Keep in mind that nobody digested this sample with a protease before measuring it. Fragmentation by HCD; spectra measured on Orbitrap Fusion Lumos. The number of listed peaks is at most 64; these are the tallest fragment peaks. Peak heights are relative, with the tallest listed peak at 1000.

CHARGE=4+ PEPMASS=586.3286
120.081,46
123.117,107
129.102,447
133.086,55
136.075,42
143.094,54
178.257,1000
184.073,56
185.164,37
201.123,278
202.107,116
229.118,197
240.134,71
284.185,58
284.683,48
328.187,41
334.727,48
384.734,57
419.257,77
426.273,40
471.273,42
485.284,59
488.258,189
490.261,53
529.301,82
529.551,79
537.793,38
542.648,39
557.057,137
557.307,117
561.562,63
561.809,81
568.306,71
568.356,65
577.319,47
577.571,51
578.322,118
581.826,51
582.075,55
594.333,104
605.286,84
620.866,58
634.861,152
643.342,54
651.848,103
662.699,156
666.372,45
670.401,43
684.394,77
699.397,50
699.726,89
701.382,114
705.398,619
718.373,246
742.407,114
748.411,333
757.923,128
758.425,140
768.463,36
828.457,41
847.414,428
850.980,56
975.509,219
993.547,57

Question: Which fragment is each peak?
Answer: y4 at 490.261; y5 at 605.286; y6 at 718.373; y7 at 847.414; y8 at 975.509; y8++ at 488.258; y9++ at 537.793; y10++ at 594.333; y11++ at 651.848; y12++ at 701.382; y13++ at 757.923; y18++ at 993.547; y18+++ at 662.699; y19+++ at 705.398; y19++++ at 529.301; y20+++ at 748.411; y20++++ at 561.562; b2 at 229.118; b6 at 643.342; b8 at 828.457; b9++ at 471.273; b11++ at 578.322; b12++ at 634.861; b13++ at 684.394; b20+++ at 742.407; a2 at 201.123; prec-H2O++++ at 581.826; prec-NH3++++ at 582.075; internal IVD at 328.187; y19++++ 13C at 529.551; y20++++ 13C at 561.809; y13++ 13C at 758.425

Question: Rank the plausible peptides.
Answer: VEKGTQGKIVDLVKELDRDTV - 99%